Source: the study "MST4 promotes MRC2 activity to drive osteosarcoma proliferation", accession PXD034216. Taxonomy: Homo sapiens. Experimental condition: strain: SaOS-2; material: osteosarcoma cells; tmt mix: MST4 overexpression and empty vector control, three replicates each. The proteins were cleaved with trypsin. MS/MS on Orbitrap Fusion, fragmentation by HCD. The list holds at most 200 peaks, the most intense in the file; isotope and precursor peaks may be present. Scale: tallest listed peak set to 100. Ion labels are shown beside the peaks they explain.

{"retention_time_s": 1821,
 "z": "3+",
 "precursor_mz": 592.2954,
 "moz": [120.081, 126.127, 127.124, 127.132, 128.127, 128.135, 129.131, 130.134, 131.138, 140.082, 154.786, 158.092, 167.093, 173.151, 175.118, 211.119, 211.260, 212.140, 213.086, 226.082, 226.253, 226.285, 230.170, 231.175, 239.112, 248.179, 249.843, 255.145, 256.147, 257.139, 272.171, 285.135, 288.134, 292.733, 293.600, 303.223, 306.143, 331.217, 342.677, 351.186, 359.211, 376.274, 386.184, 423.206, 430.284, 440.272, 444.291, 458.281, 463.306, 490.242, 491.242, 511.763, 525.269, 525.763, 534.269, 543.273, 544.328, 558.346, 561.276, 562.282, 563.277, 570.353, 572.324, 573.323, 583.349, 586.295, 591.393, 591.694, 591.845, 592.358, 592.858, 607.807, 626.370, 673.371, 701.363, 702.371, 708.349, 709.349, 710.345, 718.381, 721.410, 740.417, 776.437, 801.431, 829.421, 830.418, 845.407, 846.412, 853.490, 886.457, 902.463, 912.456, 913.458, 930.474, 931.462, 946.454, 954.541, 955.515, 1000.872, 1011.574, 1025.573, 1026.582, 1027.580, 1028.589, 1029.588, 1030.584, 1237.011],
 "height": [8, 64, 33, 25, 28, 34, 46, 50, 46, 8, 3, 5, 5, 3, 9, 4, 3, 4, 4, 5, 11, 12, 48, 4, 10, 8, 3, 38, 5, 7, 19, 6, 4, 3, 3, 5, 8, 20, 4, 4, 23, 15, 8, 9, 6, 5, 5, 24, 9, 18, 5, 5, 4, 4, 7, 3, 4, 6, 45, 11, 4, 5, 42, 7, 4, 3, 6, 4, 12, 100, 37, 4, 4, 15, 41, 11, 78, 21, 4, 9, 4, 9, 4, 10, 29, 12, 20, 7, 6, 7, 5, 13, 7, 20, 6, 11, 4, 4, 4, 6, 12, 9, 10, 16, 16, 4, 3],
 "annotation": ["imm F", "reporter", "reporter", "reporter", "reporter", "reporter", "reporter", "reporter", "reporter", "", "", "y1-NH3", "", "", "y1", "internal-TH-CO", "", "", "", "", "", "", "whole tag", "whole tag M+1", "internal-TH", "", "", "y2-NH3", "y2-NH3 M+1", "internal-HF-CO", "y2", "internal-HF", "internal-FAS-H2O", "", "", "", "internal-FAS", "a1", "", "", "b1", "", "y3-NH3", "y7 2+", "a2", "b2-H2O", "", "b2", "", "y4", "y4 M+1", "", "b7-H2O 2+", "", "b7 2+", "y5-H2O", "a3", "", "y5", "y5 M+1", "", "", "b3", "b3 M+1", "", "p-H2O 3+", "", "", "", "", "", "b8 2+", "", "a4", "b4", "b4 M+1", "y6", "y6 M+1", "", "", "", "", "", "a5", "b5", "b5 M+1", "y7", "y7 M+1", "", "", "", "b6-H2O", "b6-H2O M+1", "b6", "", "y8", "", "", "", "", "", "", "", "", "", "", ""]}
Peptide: [+229.1629]-EVNEQTHFASMPR
Match confidence: 99%
Lower-ranked matches: -
Modified residues: a TMT 6/10/11-plex tag on the N-terminus | Calculated monoisotopic mass: 1773.8671 Da | Precursor error: -1.5 ppm | Matched intensity: 70% | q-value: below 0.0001 | Source protein: NF-kappa-B-repressing factor (NKRF, O15226) | Position in protein: 82-94 | Observed mass: 1773.864 Da